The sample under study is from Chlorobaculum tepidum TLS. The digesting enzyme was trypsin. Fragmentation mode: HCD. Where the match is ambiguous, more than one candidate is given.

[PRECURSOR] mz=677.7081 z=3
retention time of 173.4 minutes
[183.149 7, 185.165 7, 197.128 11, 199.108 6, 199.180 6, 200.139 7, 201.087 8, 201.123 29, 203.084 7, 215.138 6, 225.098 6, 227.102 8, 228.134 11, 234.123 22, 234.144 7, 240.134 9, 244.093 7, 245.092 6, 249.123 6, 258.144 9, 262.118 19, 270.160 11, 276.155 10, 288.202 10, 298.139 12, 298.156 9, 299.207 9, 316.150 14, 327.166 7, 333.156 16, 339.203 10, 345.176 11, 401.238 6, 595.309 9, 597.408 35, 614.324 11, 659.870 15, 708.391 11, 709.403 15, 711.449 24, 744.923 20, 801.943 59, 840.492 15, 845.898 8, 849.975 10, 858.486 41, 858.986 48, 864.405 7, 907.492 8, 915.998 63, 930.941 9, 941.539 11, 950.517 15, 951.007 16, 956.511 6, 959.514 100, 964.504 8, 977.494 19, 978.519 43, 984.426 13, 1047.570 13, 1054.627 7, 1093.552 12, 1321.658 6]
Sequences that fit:
1) ISDINAVIELTENPVIIR, carrying a sodium ion in place of a proton (+21.982 Da) at an undetermined site - good, 90%
Species: Chlorobaculum tepidum
Peak assignments: y(17)(2+) (959.51), y(16)(2+) (916.00), y(14)(2+) (801.94), y(15)(2+) 13C (858.99), y(15)(2+) (858.49), y(5) (597.41), b(2) (201.12), y(6) (711.45), y(13)(2+) (744.92), b(9) (977.49), y(17)-NH3(2+) (951.01), y(12)(2+) (709.40), y(17)-H2O(2+) (950.52), y(7) (840.49), y(11)(2+) (659.87), b(3) (316.15), b(3)-H2O (298.14), y(8) (941.54), internal-PV (197.13), internal-IN (228.13), y(2) (288.20), y(15)-NH3(2+) (849.98), y(5)(2+) (299.21), y(16)-NH3(2+) (907.49), internal-EN (244.09), internal-IN-CO (200.14), y(9) (1054.63), internal-LT (215.14)